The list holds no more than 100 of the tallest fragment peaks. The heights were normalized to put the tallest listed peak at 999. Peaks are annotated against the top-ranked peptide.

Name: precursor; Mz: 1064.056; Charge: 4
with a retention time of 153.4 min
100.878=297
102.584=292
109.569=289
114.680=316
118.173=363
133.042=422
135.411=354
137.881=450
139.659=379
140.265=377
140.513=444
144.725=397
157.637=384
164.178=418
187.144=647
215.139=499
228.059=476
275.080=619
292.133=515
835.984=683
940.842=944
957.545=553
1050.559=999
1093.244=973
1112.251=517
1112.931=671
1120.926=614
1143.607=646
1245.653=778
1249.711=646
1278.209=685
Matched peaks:
  292.133 y2
  215.139 b2
  957.545 b13++
  1143.607 b16++
  1278.209 b19++
  940.842 b21+++
  1050.559 b24+++
  1093.244 b25+++
  1245.653 b29+++
  187.144 a2
  275.080 internal-NC[+57.0215]
  133.042 imm(C(cam))
Possible peptides: {"TIDDLEEK[+229.1629]LAQAK[+229.1629]EENVGLHQTLDQTLNELNC[+57.0215]I": 0.90}
Mods: a TMT 6/10/11-plex tag on K8, a TMT 6/10/11-plex tag on K13 and carbamidomethylation on C32; Chemical formula: C176[13C]8H304N46[15N]2O64S; Monoisotopic mass: 4252.1939 Da; Matched intensity: 50%; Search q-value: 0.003; Source protein: Tropomyosin 4 (TPM4, A0ABI7YWZ5); Measured neutral mass: 4252.195 Da; Residues whose order the peaks leave open: T1-I2, D3-K13, E14-N16, V17-L19, H20-Q21, T22-D24, T26-E29, L30-N31, C32-I33

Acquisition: Material from Felis catus was analysed. Tissue bead-beaten in RIPA, spiked with beta-lactoglobulin, reduced, alkylated, acetone precipitated, trypsin/Lys-C digested, TMT 6-plex labelled, pooled, RP and SCX cleaned; nanoLC-MS/MS on Orbitrap Fusion Lumos, three injections per TMT set. The peptides result from digestion with trypsin. Mass spectrometer used: Orbitrap Fusion Lumos.